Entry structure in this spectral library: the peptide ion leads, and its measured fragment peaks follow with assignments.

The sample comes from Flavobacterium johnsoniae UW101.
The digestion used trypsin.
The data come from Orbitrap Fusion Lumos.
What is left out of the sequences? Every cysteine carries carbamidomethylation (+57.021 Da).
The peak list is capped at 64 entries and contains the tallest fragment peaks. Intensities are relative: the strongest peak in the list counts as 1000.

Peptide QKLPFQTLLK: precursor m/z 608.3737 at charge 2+
1169.288/55 | 1007.392/49 | 959.588/342 <y8> | 940.452/62 |
846.504/1000 <y7> | 837.401/52 | 829.495/64 | 825.463/58 <b7-H2O> |
749.453/74 <y6> | 700.399/108 <int. PFQTLL> | 602.385/92 <y5> | 599.803/52 |
599.370/225 <precursor-H2O²⁺> | 587.317/128 <int. PFQTL> | 569.305/126 | 496.293/56 |
486.267/64 <int. LPFQ> | 474.327/111 <y4> | 474.235/77 <int. PFQT> | 456.220/91 |
423.756/178 <y7²⁺> | 413.230/48 <b7-H2O²⁺> | 405.097/45 | 392.534/53 |
387.699/44 | 373.185/263 <int. PFQ> | 370.243/307 <b3> | 353.217/434 <b3-NH3> |
352.233/86 <b3-H2O> | 335.206/189 | 334.329/43 | 334.223/82 |
325.223/110 | 321.351/45 | 307.739/40 | 284.246/40 |
270.180/72 | 270.142/51 | 260.196/151 <y2> | 257.160/85 <b2> |
240.133/386 <b2-NH3> | 239.149/441 <b2-H2O> | 237.587/52 | 237.448/40 |
222.123/162 | 220.326/42 | 217.133/57 | 197.163/67 |
196.156/44 | 175.118/37 | 168.389/46 | 147.112/181 <y1> |
141.524/38 | 136.075/110 | 130.085/109 <y1-NH3> | 129.101/458 <y1-H2O> |
120.080/79 <immonium F>
Probability: 0.99

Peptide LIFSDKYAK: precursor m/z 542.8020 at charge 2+
1060.248/66 | 993.528/70 | 971.515/96 <y8> | 888.411/70 |
858.431/1000 <y7> | 840.420/75 <y7-H2O> | 835.355/91 | 834.355/85 |
825.448/71 | 777.385/188 | 770.354/90 | 758.409/171 |
712.326/176 | 711.364/260 <y6> | 676.362/174 | 641.289/128 |
624.333/97 <y5> | 623.279/105 | 607.171/62 | 588.318/64 |
577.272/82 | 524.261/85 | 509.306/151 <y4> | 478.229/136 <int. FSDK> |
474.301/129 | 448.720/71 | 429.719/192 <y7²⁺> | 381.212/106 <y3> |
361.219/87 | 327.379/60 | 303.735/66 | 301.186/66 |
286.136/57 | 258.781/57 | 244.128/129 <int. DK> | 240.134/78 |
227.174/253 <b2> | 225.027/56 | 218.148/77 <y2> | 212.102/77 |
211.693/47 | 207.112/61 | 200.138/57 <y2-H2O> | 199.179/973 <a2> |
197.127/86 | 175.118/184 | 169.133/150 | 167.538/51 |
167.080/54 | 156.623/45 | 156.293/44 | 147.112/186 <y1> |
144.529/47 | 143.117/56 | 136.075/234 <immonium Y> | 135.805/44 |
130.085/151 <y1-NH3> | 129.101/438 <y1-H2O> | 120.080/253 <immonium F> | 110.070/259 |
105.052/35
Probability: 0.99

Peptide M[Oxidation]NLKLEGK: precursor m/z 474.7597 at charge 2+
890.365/100 | 801.474/90 <y7> | 794.429/97 | 745.387/91 <b6> |
733.413/88 | 730.289/407 | 687.435/212 <y6> | 681.383/96 |
677.321/150 | 674.283/102 | 658.292/447 | 655.244/91 |
615.263/321 | 603.250/131 | 587.254/649 | 584.206/127 |
574.354/200 <y5> | 514.261/247 | 496.249/142 | 478.241/94 |
478.205/225 | 446.258/207 <y4> | 444.147/93 | 442.762/207 <precursor-CH4SO²⁺> |
434.249/130 | 425.737/89 | 385.217/218 | 375.168/137 <b3> |
368.118/97 | 367.207/305 | 365.649/196 | 363.179/1000 |
346.470/85 | 333.174/130 <y3> | 330.572/89 | 315.163/96 <y3-H2O> |
308.135/276 | 306.781/86 | 293.123/143 | 285.617/132 |
267.107/265 | 262.084/207 <b2> | 253.092/130 | 249.097/158 |
248.159/215 | 239.113/163 | 230.149/160 | 219.112/86 |
217.063/130 | 204.133/432 <y2> | 191.117/368 | 187.143/98 |
187.107/113 <y2-NH3> | 186.123/134 <y2-H2O> | 175.118/113 | 152.069/88 |
147.112/404 <y1> | 146.059/483 | 136.075/274 | 130.085/194 <y1-NH3> |
129.101/672 <y1-H2O> | 120.080/436 | 110.070/649 | 102.054/117 <immonium E>
Probability: 0.99

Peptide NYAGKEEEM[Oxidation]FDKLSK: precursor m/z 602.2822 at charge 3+
1271.574/80 <y10> | 1207.564/78 | 1143.549/67 | 1142.534/65 <y9> |
1106.471/117 | 1105.476/72 | 1078.541/103 <y9-CH4SO> | 1077.557/75 |
1048.464/76 | 1028.430/60 | 1013.478/71 | 961.500/93 |
947.406/77 | 906.943/60 | 893.432/67 | 850.885/61 |
850.366/74 | 845.894/64 <y14²⁺> | 842.383/68 | 824.932/60 |
818.892/98 | 786.359/85 <b13²⁺> | 784.340/122 | 780.406/60 |
769.360/83 | 764.368/504 <y13²⁺> | 755.859/70 <y13-NH3²⁺> | 755.363/64 <y13-H2O²⁺> |
737.414/65 <y6> | 734.347/67 | 732.370/299 <y13-CH4SO²⁺> | 728.851/222 <y12²⁺> |
696.849/157 <y12-CH4SO²⁺> | 636.291/87 <y10²⁺> | 590.347/137 <y5> | 575.607/66 |
569.783/619 | 564.268/74 <y14³⁺> | 549.263/86 | 545.301/58 |
502.287/118 | 496.741/70 | 475.321/136 <y4> | 386.201/96 <int. AGKE> |
367.197/58 | 349.149/91 <b3> | 347.228/156 <y3> | 332.123/73 <b3-NH3> |
278.112/193 <b2> | 261.086/64 <b2-NH3> | 257.159/64 <int. AGK> | 256.128/59 |
251.149/75 | 250.117/1000 <a2> | 242.185/64 <int. KL> | 234.144/296 <y2> |
233.091/173 | 214.154/59 | 207.111/108 | 186.123/164 <int. GK> |
175.118/97 | 155.081/103 | 147.112/214 <y1> | 146.059/77
Probability: 0.99